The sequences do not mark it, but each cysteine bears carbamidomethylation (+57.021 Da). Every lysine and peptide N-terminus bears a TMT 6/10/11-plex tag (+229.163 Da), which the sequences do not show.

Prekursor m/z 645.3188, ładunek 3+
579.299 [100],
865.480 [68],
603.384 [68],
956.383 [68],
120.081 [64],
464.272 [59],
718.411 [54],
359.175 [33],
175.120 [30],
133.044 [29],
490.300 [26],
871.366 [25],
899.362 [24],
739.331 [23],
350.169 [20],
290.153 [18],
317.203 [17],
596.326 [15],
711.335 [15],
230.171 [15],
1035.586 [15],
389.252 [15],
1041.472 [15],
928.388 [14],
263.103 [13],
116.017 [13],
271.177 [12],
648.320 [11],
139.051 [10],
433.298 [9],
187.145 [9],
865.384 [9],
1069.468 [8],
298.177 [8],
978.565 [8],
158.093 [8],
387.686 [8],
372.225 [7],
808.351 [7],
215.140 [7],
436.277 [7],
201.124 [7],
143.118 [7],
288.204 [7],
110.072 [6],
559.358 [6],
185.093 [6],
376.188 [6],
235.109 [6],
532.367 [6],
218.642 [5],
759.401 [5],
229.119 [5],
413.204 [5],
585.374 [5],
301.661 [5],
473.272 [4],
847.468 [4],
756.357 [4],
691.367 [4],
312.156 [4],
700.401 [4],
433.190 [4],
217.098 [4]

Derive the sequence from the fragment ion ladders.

The 3+ precursor ion, m/z 645.3188, has neutral mass 1932.935 Da.

Stepping through the y ions from the C-terminus, beginning from water plus a proton (19.018):
y1 175.120: +156.102 = R
y2 288.204: +113.084 = L/I
y3 389.252: +101.048 = T
y4 490.300: +101.048 = T
y5 603.384: +113.084 = L/I
y6 718.411: +115.027 = tentatively D
y7 865.480: +147.069 = F
y8 978.565: +113.085 = L/I
y9 1035.586: +57.021 = G
Taking the last y ion from MH+ leaves 898.36 = a gap of unknown composition

The b series goes from the N-terminus, and its starting value is a proton (1.007):
b1 317.203: +316.196 = S with the terminal +229.16
b2 464.272: +147.069 = F
b3 579.299: +115.027 = D
b4 739.331: +160.032 = C(+57.02)
b5 899.362: +160.031 = C(+57.02)
b6 956.383: +57.021 = G
b7 1069.468: +113.085 = L/I

What the steps support is SFDCCGLF[115.027 Da]LTTLR; they leave the rest open. Each L may be isoleucine.

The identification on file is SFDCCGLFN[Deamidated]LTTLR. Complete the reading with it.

N[Deamidated] accounts for the 115.027 gap (calc. 115.027).
Whole peptide: calculated 1932.928 Da, measured 1932.935.

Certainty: very high
What each peak is: 579.299 -> b_3; 865.480 -> y_7; 603.384 -> y_5; 956.383 -> b_6; 120.081 -> immonium F; 464.272 -> b_2; 718.411 -> y_6; 175.120 -> y_1; 133.044 -> immonium C(cam); 490.300 -> y_4; 871.366 -> a_5; 899.362 -> b_5; 739.331 -> b_4; 317.203 -> b_1; 711.335 -> a_4; 230.171 -> whole tag; 1035.586 -> y_9; 389.252 -> y_3; 1041.472 -> a_7; 928.388 -> a_6; 263.103 -> int(FD); 271.177 -> y_2-NH3; 187.145 -> int(LT-CO); 1069.468 -> b_7; 978.565 -> y_8; 158.093 -> y_1-NH3; 372.225 -> y_3-NH3; 215.140 -> int(LT); 436.277 -> a_2; 201.124 -> int(N[Deamidated]L-CO); 288.204 -> y_2; 376.188 -> int(LFN[Deamidated]); 235.109 -> int(FD-CO); 229.119 -> int(N[Deamidated]L); 585.374 -> y_5-H2O; 473.272 -> y_4-NH3; 847.468 -> y_7-H2O; 700.401 -> y_6-H2O